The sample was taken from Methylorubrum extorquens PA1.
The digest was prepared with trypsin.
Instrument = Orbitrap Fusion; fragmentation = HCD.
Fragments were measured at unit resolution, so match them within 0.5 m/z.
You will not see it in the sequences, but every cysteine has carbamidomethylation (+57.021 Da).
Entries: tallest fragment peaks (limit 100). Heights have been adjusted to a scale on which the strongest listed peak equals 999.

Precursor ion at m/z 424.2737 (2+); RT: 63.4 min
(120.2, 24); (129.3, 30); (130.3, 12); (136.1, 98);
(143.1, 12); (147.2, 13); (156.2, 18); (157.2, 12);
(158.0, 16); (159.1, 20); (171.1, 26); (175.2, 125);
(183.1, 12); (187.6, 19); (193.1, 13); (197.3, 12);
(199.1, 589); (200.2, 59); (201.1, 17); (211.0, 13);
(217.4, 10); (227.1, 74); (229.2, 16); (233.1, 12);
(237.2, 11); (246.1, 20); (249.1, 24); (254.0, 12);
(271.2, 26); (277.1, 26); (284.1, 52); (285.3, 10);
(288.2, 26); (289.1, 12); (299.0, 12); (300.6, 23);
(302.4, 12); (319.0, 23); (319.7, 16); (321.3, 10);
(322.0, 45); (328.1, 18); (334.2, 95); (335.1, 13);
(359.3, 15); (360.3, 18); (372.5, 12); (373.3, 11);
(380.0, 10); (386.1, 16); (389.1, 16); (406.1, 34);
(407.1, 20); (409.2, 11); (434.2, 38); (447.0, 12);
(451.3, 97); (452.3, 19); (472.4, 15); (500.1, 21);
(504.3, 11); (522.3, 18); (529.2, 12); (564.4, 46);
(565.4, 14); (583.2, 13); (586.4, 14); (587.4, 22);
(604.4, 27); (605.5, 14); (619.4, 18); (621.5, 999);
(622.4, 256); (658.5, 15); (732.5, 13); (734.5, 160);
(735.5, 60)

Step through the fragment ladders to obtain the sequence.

Precursor at m/z 424.2737 and 2+, hence neutral mass 846.533 Da.

Reading the y ions from the C-terminus, with water plus a proton (19.018) as the start:
y1 175.2: +156.2 = R
y2 288.2: +113.0 = L/I
y3 451.3: +163.1 = Y
y4 564.4: +113.1 = L/I
y5 621.5: +57.1 = G
y6 734.5: +113.0 = L/I
From the final y ion to the full peptide (MH+): 113.0 = L/I

b series, N-terminal residue first, counted from a proton (1.007):
b2 227.1: +226.1 = a gap consistent with E + P, or L/I + L/I
b3 284.1: +57.0 = G

The sequence assigned to this spectrum is LLGLYIR, and its computed mass is 846.533 Da. Note that the steps do not separate L from I.

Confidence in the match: firm, 99%
Peaks accounted for: 136.1 = imm(Y), 175.2 = y1, 199.1 = a2, 227.1 = b2, 271.2 = y2-NH3, 284.1 = b3, 288.2 = y2, 434.2 = y3-NH3, 451.3 = y3, 452.3 = y3 isotope, 564.4 = y4, 565.4 = y4 isotope, 604.4 = y5-NH3, 621.5 = y5, 622.4 = y5 isotope, 734.5 = y6, 735.5 = y6 isotope